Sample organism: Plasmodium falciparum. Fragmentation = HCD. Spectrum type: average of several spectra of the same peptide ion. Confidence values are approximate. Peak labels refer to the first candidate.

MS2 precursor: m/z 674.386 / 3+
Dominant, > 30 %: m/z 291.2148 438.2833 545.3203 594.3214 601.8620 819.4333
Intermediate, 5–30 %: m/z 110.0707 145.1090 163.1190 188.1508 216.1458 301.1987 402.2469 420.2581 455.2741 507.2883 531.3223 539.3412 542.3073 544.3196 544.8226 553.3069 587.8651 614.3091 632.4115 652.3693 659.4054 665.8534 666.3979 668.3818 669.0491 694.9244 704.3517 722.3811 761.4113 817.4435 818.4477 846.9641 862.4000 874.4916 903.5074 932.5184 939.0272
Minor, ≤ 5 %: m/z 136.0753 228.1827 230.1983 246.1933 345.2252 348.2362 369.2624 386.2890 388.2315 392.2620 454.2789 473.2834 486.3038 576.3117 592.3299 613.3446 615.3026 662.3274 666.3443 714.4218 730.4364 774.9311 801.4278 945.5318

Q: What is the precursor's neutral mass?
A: Using (m/z − 1.00728) × 3, the mass is 2020.136 Da.

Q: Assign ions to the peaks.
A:
545.3203 → b8++
819.4333 → y6
291.2148 → y1
601.8620 → b9++
594.3214 → y4
145.1090 → tag ion
846.9641 → y13++
507.2883 → y3
704.3517 → b6
932.5184 → y7
903.5074 → y14++
216.1458 → b1
818.4477 → y12++
668.3818 → prec-H2O+++
402.2469 → y2-H2O
420.2581 → y2
659.4054 → y9++
817.4435 → b7
188.1508 → a1
455.2741 → b4-H2O
722.3811 → y5
694.9244 → y10++
473.2834 → b4
386.2890 → internal IK[iTRAQ4plex]
714.4218 → b11++
615.3026 → b5-H2O
576.3117 → y4-H2O
774.9311 → y11++

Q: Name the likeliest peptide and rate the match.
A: [iTRAQ4plex]-AIGSC[Carbamidomethyl]AIK[iTRAQ4plex]LPQSSEK[iTRAQ4plex] (firm, 99%)

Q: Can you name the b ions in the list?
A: b1, b4, b6, b7, b8, b9 and b11.

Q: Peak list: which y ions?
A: y1, y2, y3, y4, y5, y6, y7, y9, y10, y11, y12, y13 and y14.

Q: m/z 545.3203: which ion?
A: The ion observed at m/z 545.3203 is b8++. It represents the first 8 residues (AIGSCAIK), charge 2+.